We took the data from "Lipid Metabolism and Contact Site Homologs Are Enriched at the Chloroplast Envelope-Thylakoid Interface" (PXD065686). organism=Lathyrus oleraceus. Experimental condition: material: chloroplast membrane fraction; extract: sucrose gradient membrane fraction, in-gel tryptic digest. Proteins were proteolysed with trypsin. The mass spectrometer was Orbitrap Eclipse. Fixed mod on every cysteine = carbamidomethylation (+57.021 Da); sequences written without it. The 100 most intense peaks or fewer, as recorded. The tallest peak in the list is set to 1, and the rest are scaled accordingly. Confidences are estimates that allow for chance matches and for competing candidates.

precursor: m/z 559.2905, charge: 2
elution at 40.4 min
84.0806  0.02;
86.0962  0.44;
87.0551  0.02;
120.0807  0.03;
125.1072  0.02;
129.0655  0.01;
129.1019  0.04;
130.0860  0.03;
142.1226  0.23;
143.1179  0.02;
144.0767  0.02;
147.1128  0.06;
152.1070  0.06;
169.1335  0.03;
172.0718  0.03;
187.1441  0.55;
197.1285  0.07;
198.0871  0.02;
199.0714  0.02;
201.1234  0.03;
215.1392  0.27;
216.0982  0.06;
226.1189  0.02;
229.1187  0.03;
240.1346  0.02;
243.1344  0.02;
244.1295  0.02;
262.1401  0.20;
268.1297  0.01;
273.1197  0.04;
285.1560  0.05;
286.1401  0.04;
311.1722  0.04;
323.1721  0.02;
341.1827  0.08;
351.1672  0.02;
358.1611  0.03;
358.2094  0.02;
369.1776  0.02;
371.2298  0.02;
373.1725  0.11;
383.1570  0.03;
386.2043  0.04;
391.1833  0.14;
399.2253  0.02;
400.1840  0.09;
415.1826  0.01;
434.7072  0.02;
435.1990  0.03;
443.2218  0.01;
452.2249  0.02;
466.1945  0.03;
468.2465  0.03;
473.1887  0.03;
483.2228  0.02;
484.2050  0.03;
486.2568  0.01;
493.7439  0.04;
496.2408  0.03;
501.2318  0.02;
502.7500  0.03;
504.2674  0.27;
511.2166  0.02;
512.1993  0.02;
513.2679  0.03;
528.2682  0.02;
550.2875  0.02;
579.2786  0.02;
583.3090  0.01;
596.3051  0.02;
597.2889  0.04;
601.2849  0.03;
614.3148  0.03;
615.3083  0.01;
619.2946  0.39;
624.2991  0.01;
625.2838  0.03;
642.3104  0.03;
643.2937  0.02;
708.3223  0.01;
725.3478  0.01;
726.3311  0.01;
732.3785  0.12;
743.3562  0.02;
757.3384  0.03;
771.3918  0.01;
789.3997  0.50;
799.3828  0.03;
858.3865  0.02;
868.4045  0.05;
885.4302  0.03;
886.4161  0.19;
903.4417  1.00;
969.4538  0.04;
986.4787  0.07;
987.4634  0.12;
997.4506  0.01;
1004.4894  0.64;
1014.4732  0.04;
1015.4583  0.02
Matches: {"ITNGLDLEDK": "99%"}
PTMs: none
Monoisotopic mass: 1116.5663 Da
Share of listed intensity explained: 82%
Bonds covered: 9 of 9
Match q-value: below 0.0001
Residues the ladder does not order: none
Annotation: 84.0806 [imm(K-NH3)] | 86.0962 [imm(L/I)] | 87.0551 [imm(N)] | 129.1019 [y1-H2O] | 130.0860 [y1-NH3] | 144.0767 [NG-CO internal] | 147.1128 [y1] | 172.0718 [NG internal] | 187.1441 [a2] | 197.1285 [b2-H2O] | 198.0871 [TN-H2O internal] | 201.1234 [LD-CO internal] | 215.1392 [b2] | 216.0982 [TN internal] | 229.1187 [LD internal] | 243.1344 [LE internal] | 244.1295 [y2-H2O] | 262.1401 [y2] | 273.1197 [TNG internal] | 285.1560 [NGL internal] | 286.1401 [GLD internal] | 311.1722 [b3-H2O] | 358.1611 [DLE internal] | 358.2094 [a4] | 369.1776 [b4-NH3] | 373.1725 [y3-H2O] | 386.2043 [b4] | 391.1833 [y3] | 399.2253 [GLDL internal] | 400.1840 [NGLD internal] | 443.2218 [y8-H2O²⁺] | 452.2249 [y8²⁺] | 473.1887 [DLED internal] | 486.2568 [y4-H2O] | 493.7439 [y9-H2O²⁺] | 502.7500 [y9²⁺] | 504.2674 [y4] | 550.2875 [prec-H2O²⁺] | 596.3051 [b6-H2O] | 597.2889 [b6-NH3] | 601.2849 [y5-H2O] | 614.3148 [b6] | 619.2946 [y5] | 732.3785 [y6] | 771.3918 [y7-H2O] | 789.3997 [y7] | 885.4302 [y8-H2O] | 886.4161 [y8-NH3] | 903.4417 [y8] | 986.4787 [y9-H2O] | 987.4634 [y9-NH3] | 1004.4894 [y9]